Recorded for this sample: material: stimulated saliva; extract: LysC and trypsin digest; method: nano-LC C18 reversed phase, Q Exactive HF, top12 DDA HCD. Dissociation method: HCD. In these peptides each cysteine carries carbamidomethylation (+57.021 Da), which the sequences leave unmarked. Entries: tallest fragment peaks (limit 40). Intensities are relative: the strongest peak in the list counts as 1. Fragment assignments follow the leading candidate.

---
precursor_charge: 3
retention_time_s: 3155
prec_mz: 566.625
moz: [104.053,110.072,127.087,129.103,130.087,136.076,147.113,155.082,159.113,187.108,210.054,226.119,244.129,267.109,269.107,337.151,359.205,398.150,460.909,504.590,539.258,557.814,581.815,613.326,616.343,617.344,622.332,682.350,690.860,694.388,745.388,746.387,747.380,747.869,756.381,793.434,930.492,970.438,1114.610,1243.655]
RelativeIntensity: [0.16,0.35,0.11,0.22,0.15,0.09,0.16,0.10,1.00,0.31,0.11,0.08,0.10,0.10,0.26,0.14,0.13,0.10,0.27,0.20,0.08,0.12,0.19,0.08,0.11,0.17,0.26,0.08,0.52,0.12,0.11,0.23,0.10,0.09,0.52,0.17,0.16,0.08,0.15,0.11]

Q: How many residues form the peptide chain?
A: Length: 14 residues.

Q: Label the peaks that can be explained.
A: 159.113 a(2), 690.860 y(11)++, 756.381 y(12)++, 110.072 Imm-H, 187.108 b(2), 460.909 y(11)+++, 269.107 int(MH), 622.332 y(10)++, 129.103 y(1)-H2O, 504.590 y(12)+++, 793.434 y(6), 930.492 y(7), 104.053 Imm-M, 147.113 y(1), 130.087 y(1)-NH3, 1114.610 y(9), 557.814 y(9)++, 1243.655 y(10), 398.150 int(MHE), 267.109 int(HE), 747.380 y(12)-H2O++, 747.869 y(12)-NH3++, 682.350 y(11)-NH3++, 613.326 y(10)-H2O++

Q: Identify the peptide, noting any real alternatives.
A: {"SVMHEALHNRFTQK": "almost certain"}